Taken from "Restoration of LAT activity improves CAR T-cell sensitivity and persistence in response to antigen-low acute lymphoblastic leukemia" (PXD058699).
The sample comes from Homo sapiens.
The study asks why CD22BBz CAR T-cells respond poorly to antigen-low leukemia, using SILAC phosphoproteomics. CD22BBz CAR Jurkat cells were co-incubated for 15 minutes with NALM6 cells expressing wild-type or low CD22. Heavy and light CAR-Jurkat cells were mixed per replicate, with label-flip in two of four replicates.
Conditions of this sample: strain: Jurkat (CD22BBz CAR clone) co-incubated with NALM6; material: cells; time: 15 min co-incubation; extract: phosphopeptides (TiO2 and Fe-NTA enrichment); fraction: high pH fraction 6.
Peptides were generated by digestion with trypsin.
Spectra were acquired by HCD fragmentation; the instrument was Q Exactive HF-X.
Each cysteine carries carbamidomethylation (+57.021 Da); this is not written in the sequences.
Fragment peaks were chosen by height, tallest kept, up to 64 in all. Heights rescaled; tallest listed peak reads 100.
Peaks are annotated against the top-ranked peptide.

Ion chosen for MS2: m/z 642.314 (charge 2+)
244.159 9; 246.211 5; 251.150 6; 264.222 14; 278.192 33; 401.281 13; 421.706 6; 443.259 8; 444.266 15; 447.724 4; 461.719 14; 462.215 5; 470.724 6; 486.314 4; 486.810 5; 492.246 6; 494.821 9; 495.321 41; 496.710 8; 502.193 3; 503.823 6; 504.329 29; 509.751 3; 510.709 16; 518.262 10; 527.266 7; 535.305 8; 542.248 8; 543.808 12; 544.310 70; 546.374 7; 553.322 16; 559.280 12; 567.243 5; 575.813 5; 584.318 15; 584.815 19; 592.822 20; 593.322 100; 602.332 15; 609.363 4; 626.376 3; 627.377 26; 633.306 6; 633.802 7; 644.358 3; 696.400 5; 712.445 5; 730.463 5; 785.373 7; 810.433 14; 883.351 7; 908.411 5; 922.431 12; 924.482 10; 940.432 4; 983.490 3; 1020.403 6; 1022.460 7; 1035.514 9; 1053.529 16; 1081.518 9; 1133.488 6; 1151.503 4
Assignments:
| m/z | ion |
|---|---|
| 264.222 | y2 |
| 401.281 | y3 |
| 627.377 | y5 |
| 908.411 | y7 |
| 1022.460 | y8 |
| 1151.503 | y9 |
| 883.351 | b7 |
| 1020.403 | b8 |
| 510.709 | b8++ |
| 1133.488 | b9 |
| 567.243 | b9++ |
| 246.211 | y2-H2O |
| 609.363 | y5-H2O |
| 696.400 | y6-H3PO4 |
| 810.433 | y7-H3PO4 |
| 924.482 | y8-H3PO4 |
| 1053.529 | y9-H3PO4 |
| 527.266 | y9-H3PO4++ |
| 244.159 | b2-H2O |
| 559.280 | b5-H3PO4 |
| 785.373 | b7-H3PO4 |
| 922.431 | b8-H3PO4 |
| 461.719 | b8-H3PO4++ |
| 502.193 | b8-NH3++ |
| 1035.514 | b9-H3PO4 |
| 518.262 | b9-H3PO4++ |
| 593.322 | prec-H3PO4++ |
| 633.306 | prec-H2O++ |
| 633.802 | prec-NH3++ |
| 251.150 | int. HL |
Top candidate: K(+4.03)ENNS(+79.97)PEHLK(+4.03)
Certainty: 99%
Chemical formula: C50H75[2H]8N16O21P
Matched intensity: 47%
Cleavages seen: 7 of 9
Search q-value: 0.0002
Source protein: Breast cancer type 1 susceptibility protein (BRCA1, P38398)
Taxon: Homo sapiens
Measured neutral mass: 1282.613 Da